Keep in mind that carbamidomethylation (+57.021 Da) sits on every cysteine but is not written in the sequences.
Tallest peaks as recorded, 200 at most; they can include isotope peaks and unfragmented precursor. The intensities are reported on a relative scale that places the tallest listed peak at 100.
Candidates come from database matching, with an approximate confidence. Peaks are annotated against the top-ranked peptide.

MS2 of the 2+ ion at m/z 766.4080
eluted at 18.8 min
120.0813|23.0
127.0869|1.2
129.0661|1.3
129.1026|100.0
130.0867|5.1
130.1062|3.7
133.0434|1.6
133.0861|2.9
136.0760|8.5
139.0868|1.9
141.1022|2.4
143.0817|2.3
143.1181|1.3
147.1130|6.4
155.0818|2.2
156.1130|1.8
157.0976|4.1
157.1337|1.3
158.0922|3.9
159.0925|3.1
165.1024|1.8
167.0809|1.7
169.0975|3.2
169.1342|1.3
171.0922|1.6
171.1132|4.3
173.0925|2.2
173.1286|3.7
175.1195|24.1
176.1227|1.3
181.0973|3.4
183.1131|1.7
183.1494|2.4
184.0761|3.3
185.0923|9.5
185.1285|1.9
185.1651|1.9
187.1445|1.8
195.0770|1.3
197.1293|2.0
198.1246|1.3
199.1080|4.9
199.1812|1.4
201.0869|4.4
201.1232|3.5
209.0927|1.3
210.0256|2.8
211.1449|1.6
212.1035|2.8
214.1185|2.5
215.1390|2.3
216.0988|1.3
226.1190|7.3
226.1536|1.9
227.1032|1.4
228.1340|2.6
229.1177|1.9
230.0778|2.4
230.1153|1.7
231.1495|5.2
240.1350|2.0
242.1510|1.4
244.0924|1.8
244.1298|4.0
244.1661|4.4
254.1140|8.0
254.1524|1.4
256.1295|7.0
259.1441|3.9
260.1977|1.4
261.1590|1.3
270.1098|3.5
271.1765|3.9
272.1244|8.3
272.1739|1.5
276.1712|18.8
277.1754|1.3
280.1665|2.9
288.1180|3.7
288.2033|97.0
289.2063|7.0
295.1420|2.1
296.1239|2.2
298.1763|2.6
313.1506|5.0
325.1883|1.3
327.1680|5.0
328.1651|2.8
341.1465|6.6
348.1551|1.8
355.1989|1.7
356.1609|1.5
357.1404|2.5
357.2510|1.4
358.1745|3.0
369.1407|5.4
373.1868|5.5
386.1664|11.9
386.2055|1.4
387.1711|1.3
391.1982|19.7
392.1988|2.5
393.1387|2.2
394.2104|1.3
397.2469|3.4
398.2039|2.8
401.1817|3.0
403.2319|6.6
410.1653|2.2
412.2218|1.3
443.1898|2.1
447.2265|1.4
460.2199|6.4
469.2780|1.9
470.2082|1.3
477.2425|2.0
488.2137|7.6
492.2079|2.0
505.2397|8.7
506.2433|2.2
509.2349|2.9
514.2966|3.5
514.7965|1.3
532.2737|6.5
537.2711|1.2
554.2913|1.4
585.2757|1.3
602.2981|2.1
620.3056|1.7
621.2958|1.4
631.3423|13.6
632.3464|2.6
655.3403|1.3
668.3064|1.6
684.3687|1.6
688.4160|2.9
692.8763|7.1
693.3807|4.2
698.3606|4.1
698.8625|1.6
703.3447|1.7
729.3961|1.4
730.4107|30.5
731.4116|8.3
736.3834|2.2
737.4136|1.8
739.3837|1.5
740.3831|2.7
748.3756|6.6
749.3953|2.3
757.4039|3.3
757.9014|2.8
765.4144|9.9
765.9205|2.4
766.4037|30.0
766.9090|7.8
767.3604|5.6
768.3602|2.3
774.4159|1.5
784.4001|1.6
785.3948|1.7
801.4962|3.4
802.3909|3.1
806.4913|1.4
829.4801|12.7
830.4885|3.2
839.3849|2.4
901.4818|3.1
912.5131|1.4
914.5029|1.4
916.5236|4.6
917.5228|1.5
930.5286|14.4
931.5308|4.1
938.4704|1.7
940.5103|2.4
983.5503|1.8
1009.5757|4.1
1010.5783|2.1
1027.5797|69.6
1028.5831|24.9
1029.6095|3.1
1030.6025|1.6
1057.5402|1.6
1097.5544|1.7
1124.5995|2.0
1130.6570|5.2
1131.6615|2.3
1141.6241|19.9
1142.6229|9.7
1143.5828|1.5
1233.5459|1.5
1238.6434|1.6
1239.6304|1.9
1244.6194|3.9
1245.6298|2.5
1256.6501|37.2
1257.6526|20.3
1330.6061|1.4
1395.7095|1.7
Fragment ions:
175.1195 y1 +R
288.2033 y2 +L
403.2319 y3 +D
532.2737 y4 +E
631.3423 y5 +V
730.4107 y6 +V
829.4801 y7 +V
930.5286 y8 +T
1027.5797 y9 +P
514.2966 y9^2
1141.6241 y10 +N
1256.6501 y11 +D
692.8763 y12^2 +K
276.1712 b2 +FK
391.1982 b3 +D
505.2397 b4 +N
602.2981 b5 +P
703.3447 b6 +T
901.4818 b8 +VV
1244.6194 b11 +VED
158.0922 y1-NH3
271.1765 y2-NH3
386.2055 y3-NH3
912.5131 y8-H2O
1009.5757 y9-H2O
1124.5995 y10-NH3
1238.6434 y11-H2O
1239.6304 y11-NH3
684.3687 y12-NH3^2
259.1441 b2-NH3
373.1868 b3-H2O
488.2137 b4-NH3
784.4001 b7-H2O
757.4039 prec-H2O^2
171.1132 int. PT-CO
173.1286 int. TV-CO
181.0973 int. PT-H2O
183.1131 int. TV-H2O
199.1080 int. PT
201.1232 int. TV
212.1035 int. NP
229.1177 int. VE
230.0778 int. DN
244.1298 int. KD
280.1665 int. PTV-H2O
295.1420 int. NPT-H2O
298.1763 int. PTV
313.1506 int. NPT
358.1745 int. KDN
397.2469 int. PTVV
412.2218 int. NPTV
120.0813 F immonium
176.1227 y1 iso1
277.1754 b2 iso1
289.2063 y2 iso1
392.1988 b3 iso1
506.2433 b4 iso1
514.7965 y9^2 iso1
632.3464 y5 iso1
693.3807 y12^2 iso1
731.4116 y6 iso1
757.9014 prec-H2O^2 iso1
830.4885 y7 iso1
931.5308 y8 iso1
1010.5783 y9-H2O iso1
1028.5831 y9 iso1
1142.6229 y10 iso1
1245.6298 b11 iso1
1257.6526 y11 iso1
Top candidate: FKDNPTVVVEDLR
Confidence: high, 99%
Calculated mass: 1530.8042 Da
Precursor error: -1.8 ppm
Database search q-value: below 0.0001
Protein: Arf-GAP with coiled-coil, ANK repeat and PH domain-containing protein 2 (ACAP2, Q15057)
Position in protein: 302-314
Measured neutral mass: 1530.801 Da

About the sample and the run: Sample species: Homo sapiens. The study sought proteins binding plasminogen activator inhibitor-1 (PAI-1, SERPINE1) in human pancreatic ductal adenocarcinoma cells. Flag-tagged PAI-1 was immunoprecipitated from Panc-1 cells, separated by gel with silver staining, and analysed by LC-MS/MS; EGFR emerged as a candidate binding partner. The sample: strain: Panc-1; material: pancreatic ductal adenocarcinoma cells; treatment: pull-down with bait Flag-PAI-1; extract: anti-Flag immunoprecipitate. The proteins had been digested by trypsin. Note that the data were acquired on Q Exactive Plus with HCD fragmentation.